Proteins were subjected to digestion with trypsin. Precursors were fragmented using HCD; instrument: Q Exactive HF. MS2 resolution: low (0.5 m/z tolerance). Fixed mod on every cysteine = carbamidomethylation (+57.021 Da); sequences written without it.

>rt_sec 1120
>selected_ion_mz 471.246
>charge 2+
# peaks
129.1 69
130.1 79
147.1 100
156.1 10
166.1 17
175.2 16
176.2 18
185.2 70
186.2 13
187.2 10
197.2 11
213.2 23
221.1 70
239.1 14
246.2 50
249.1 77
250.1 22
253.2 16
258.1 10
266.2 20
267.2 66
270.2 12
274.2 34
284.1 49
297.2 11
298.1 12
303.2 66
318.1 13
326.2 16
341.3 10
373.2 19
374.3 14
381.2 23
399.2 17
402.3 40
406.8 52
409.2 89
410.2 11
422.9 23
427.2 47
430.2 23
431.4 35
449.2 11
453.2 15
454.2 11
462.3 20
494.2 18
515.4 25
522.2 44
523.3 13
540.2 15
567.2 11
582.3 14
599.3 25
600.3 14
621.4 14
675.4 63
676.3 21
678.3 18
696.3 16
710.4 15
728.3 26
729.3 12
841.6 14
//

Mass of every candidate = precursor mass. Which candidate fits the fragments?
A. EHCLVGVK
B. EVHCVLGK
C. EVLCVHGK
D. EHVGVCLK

Answer: A (EHCLVGVK).

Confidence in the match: 99%
Peaks accounted for:
mz,ion
129.1,y1-H2O
147.1,y1
239.1,a2
246.2,y2
249.1,b2-H2O
258.1,y5 2+
267.2,b2
303.2,y3
399.2,a3
402.3,y4
406.8,y7 2+
409.2,b3-H2O
410.2,b3-H2O iso1
427.2,b3
462.3,precursor-H2O 2+
515.4,y5
522.2,b4-H2O
523.3,b4-H2O iso1
540.2,b4
621.4,b5-H2O
675.4,y6
676.3,y6 iso1
678.3,b6-H2O
696.3,b6